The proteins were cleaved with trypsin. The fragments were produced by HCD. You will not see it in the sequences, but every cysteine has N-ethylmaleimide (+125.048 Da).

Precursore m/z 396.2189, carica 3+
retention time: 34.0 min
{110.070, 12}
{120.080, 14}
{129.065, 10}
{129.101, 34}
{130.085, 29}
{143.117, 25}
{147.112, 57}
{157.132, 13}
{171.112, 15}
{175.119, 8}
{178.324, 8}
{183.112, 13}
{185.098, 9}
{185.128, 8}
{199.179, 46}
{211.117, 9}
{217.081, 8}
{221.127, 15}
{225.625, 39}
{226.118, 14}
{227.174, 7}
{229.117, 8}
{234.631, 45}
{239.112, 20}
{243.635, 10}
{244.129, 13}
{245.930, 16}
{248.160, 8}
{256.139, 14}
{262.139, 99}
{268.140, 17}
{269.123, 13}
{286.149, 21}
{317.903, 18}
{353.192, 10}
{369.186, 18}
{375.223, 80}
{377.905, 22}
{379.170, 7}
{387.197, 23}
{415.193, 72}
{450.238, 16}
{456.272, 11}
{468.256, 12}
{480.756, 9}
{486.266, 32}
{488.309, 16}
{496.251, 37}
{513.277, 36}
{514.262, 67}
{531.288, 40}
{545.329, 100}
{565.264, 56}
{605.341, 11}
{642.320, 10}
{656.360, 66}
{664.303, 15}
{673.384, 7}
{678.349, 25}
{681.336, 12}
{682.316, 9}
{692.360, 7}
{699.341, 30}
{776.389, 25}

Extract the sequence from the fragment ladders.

The neutral mass calculated from the precursor m/z 396.2189 and charge 3+ is 1185.635 Da.

We read the y series from the C-terminus, starting from water plus a proton (19.018):
y1 147.112: +128.094 = K
y2 262.139: +115.027 = D
y3 375.223: +113.084 = L/I
y4 488.309: +113.086 = L/I
y5 545.329: +57.020 = G
y6 673.384: +128.055 = Q
From the final y ion to the whole peptide (MH+): 513.26 = a gap, not read here

With a proton (1.007) as the starting point, the b ladder from the N-terminus reads:
b2 286.149: +285.142 = a gap that fits E + R, or V + W (order open)
b3 415.193: +129.044 = E
b4 514.262: +99.069 = V
b5 642.320: +128.058 = Q
b6 699.341: +57.021 = G

That gives <285.142>EVQGLLDK; these steps do not settle the rest. Mass does not tell L from I, so L stands for either.

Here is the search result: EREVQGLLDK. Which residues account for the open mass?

285.142 Da is ER, whose residues add up to 285.144.
Total: 1185.635 Da calculated, 1185.635 Da from the precursor.

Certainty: high, 99%
Assignments: 545.329 y5, 262.139 y2, 375.223 y3, 415.193 b3, 514.262 b4, 656.360 y6-NH3, 147.112 y1, 199.179 LL-CO internal, 496.251 b4-H2O, 513.277 REVQ internal, 129.101 y1-H2O, 486.266 a4, 699.341 b6, 130.085 y1-NH3, 143.117 GL-CO internal, 387.197 a3, 286.149 b2, 268.140 b2-H2O, 488.309 y4, 171.112 GL internal, 244.129 y2-H2O, 269.123 b2-NH3, 681.336 b6-H2O, 642.320 b5, 682.316 b6-NH3, 229.117 EV internal, 227.174 LL internal, 673.384 y6